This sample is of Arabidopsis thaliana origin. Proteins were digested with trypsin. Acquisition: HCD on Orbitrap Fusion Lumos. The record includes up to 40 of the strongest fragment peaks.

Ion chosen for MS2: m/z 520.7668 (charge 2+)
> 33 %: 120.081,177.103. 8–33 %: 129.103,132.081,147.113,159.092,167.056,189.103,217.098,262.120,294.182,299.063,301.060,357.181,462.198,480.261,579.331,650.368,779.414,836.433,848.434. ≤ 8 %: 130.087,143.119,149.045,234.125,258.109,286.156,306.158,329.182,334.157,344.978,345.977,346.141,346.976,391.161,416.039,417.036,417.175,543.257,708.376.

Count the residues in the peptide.
8 amino acid residues.

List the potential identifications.
(+57.02)-FGEAVWFK, probability 0.90

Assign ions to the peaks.
Imm-F = 120.081 | y1-H2O+ = 129.103 | y1-NH3+ = 130.087 | y1+ = 147.113 | Imm-W = 159.092 | a1+ = 177.103 | a2+ = 234.125 | internal-GEA = 258.109 | b2+ = 262.120 | internal-VW = 286.156 | y2+ = 294.182 | internal-WF = 334.157 | b3+ = 391.161 | b4+ = 462.198 | y3+ = 480.261 | b5-H2O+ = 543.257 | y4+ = 579.331 | y5+ = 650.368 | y6+ = 779.414 | y7+ = 836.433

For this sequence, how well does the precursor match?
m/z (calc) = 520.7636; error = +6.1 ppm.

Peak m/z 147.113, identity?
mz=147.113; ion=y1+; description=the last residue (K), charge 1+